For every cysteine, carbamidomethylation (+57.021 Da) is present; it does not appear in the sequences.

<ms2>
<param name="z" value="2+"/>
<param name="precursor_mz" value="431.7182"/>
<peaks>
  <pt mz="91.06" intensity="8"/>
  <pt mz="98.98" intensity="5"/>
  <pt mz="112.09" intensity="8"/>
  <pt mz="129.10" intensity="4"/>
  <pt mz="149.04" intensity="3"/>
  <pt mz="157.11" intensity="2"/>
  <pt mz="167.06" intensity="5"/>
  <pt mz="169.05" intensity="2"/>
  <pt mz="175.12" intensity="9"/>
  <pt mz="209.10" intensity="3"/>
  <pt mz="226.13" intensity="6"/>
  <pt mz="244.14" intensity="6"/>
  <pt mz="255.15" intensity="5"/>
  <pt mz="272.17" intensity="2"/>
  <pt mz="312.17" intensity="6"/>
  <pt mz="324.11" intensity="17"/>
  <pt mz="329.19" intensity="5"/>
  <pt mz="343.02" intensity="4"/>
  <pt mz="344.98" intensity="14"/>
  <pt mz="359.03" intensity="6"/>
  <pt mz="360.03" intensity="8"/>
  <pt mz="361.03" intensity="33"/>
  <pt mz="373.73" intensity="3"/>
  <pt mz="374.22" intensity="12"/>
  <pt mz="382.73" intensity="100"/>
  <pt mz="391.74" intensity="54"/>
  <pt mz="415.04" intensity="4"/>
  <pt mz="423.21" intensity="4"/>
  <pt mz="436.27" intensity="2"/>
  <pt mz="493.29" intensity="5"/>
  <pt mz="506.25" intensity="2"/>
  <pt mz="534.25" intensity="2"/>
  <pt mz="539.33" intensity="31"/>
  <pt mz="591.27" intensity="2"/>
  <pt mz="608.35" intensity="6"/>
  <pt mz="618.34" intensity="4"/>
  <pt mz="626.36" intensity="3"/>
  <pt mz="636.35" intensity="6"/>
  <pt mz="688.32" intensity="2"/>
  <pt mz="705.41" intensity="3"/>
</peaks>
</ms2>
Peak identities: 112.09 immonium R-NH3, 157.11 y1-H2O, 175.12 y1, 226.13 b2-H3PO4, 255.15 y2-NH3, 272.17 y2, 324.11 b2, 382.73 p-H3PO4++, 423.21 p-NH3++, 493.29 b5-H3PO4, 539.33 y5, 591.27 b5, 688.32 b6
Proposed sequence: S(ph)RPGIPR
Confidence in the match: 0.65
Other possibilities: S(ph)RPIGPR 0.30
The peaks leave doubt about the order of one residue pair.
Precursor neutral mass: 861.422 Da

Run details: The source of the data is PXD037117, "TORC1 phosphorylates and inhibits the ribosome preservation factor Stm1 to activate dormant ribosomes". The study covers Saccharomyces cerevisiae and Homo sapiens. Conditions of this sample: extract: phosphopeptides (Fe(III)-IMAC enrichment). Analysis was carried out on Orbitrap Fusion Lumos.